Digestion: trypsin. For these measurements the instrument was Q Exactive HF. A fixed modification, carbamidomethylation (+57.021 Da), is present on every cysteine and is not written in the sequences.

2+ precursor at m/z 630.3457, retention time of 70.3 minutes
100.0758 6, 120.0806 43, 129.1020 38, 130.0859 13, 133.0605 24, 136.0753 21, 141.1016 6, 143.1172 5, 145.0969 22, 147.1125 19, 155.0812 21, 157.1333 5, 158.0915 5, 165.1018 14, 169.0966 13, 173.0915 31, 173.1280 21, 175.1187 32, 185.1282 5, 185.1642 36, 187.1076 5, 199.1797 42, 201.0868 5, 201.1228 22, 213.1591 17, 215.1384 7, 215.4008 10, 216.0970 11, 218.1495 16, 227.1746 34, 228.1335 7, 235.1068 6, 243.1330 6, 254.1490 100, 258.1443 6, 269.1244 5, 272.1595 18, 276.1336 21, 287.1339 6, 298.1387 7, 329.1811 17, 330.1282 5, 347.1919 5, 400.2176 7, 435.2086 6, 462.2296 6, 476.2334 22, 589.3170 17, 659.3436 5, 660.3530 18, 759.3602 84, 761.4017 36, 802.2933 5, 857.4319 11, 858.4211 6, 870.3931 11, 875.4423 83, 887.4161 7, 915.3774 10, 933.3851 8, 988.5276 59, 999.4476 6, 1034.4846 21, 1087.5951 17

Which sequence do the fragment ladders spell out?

The uncharged mass of the precursor at m/z 630.3457 (2+) is 1258.677 Da.

y series, reading in from the C-terminus, initial value water plus a proton (19.018):
y1 147.1125: +128.0947 = K
y2 218.1495: +71.0370 = A
y3 347.1919: +129.0424 = E
y4 476.2334: +129.0415 = E
y5 589.3170: +113.0836 = L/I
y6 660.3530: +71.0360 = A
y7 761.4017: +101.0487 = T
y8 875.4423: +114.0406 = N
y9 988.5276: +113.0853 = L/I
y10 1087.5951: +99.0675 = V
Gap from the last y ion to MH+: 172.09 = a mass that would fit A + T

b series | from N-terminus | start H+ (1.007):
b2 173.0915: +172.0842 = a mass that would fit A + T
b3 272.1595: +99.0680 = V

That gives [172.0842]VLNTALEEAK; these steps do not settle the rest. Any L could be I.

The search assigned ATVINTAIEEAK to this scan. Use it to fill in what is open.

AT accounts for the 172.0842 gap (calc. 172.085).
Whole peptide: calculated 1258.677 Da, measured 1258.677.

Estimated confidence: confident
Marked peaks: y1-H2O+ at 129.1020 | y1-NH3+ at 130.0859 | a2+ at 145.0969 | y1+ at 147.1125 | b2-H2O+ at 155.0812 | int AI-CO at 157.1333 | b2+ at 173.0915 | int AI at 185.1282 | int VI-CO at 185.1642 | int EA at 201.0868 | y2-NH3+ at 201.1228 | int VI at 213.1591 | int IE-CO at 215.1384 | int NT at 216.0970 | y2+ at 218.1495 | int IN at 228.1335 | int IE at 243.1330 | b3-H2O+ at 254.1490 | int NTA-H2O at 269.1244 | b3+ at 272.1595 | int NTA at 287.1339 | y3-H2O+ at 329.1811 | int EEA at 330.1282 | y3+ at 347.1919 | int INTA at 400.2176 | y4+ at 476.2334 | y5+ at 589.3170 | y6+ at 660.3530 | y7+ at 761.4017 | y8-H2O+ at 857.4319 | y8-NH3+ at 858.4211 | y8+ at 875.4423 | y9+ at 988.5276 | y10+ at 1087.5951